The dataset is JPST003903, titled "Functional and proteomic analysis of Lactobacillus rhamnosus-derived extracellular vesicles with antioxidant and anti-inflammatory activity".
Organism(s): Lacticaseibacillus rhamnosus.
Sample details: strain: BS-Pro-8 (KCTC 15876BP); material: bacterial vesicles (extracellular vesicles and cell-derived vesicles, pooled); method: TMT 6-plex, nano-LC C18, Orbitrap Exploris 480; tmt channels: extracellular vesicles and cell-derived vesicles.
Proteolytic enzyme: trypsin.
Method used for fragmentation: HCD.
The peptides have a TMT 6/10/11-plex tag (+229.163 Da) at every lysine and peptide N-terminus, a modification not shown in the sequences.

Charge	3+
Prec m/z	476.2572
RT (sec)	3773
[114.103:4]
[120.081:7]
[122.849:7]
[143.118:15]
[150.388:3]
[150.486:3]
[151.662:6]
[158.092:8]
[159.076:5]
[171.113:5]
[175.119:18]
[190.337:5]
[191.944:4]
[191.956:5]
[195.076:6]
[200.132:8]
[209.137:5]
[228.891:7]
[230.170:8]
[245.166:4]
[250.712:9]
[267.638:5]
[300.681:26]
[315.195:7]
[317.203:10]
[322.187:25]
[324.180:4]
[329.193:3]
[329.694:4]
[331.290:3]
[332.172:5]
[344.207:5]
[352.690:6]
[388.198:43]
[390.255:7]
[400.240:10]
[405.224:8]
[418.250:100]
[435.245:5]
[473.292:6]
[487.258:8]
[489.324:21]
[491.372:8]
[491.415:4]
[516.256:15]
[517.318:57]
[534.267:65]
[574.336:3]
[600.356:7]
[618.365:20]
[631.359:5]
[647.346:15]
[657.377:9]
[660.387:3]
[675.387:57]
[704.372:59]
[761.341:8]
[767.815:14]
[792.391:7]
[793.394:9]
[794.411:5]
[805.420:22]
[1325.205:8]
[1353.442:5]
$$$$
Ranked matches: {"SVTNYVEVMR": "80%", "STVNYVEVMR": "15%"}
These differ by one swap of neighbours.
Identified fragments for the leading candidate: y1-NH3 at 158.092 | y1 at 175.119 | whole tag at 230.170 | y4++ at 267.638 | b1 at 317.203 | y3-NH3 at 388.198 | y3 at 405.224 | a3 at 489.324 | y4-H2O at 516.256 | b3 at 517.318 | y4 at 534.267 | b4 at 631.359 | b5 at 794.411